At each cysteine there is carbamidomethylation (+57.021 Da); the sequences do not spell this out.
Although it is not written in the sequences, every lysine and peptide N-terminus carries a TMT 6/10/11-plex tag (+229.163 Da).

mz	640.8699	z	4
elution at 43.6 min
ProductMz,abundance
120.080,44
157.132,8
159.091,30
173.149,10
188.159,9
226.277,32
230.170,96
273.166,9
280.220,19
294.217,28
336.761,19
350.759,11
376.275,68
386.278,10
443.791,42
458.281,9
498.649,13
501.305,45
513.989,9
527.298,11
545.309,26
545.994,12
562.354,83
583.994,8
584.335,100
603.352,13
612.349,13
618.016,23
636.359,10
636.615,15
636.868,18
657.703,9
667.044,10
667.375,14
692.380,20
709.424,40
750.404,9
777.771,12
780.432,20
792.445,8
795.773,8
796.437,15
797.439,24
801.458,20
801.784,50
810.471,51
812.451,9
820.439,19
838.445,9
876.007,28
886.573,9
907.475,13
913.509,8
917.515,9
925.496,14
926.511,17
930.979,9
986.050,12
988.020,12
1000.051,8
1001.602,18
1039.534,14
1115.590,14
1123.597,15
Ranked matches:
1. KIADDKYNDTFWK | 99%
PTMs: only the fixed ones
Elemental formula: C108[13C]16H190N22[15N]4O31
Explained intensity: 63%
Protein: Endoplasmin (HSP90B1, P14625)
Organism: Homo sapiens
Precursor neutral mass: 2559.450 Da
Explained peaks: y1 (376.275) | y2 (562.354) | y3 (709.424) | y4 (810.471) | y5 (925.496) | y6 (1039.534) | y8++ (780.432) | y11++ (930.979) | b1++ (294.217) | b2++ (350.759) | b3++ (386.278) | b4 (886.573) | b4++ (443.791) | b5 (1001.602) | b5++ (501.305) | b8+++ (545.994) | b9++ (876.007) | b9+++ (584.335) | b10+++ (618.016) | b11++ (1000.051) | b11+++ (667.044) | y2-NH3++ (273.166) | b10-H2O++ (917.515) | precursor-NH3++++ (636.615) | imm(F) (120.080) | imm(W) (159.091) | cleaved tag (230.170) | precursor-NH3++++ isotope (636.868) | b11+++ isotope (667.375)

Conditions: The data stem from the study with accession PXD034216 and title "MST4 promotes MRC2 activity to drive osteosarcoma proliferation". The sample analysed here came from Homo sapiens. Sample conditions: strain: SaOS-2; material: osteosarcoma cells; tmt mix: MST4 overexpression and empty vector control, three replicates each. Proteolysis: trypsin. MS instrument: Orbitrap Fusion | fragmentation: HCD.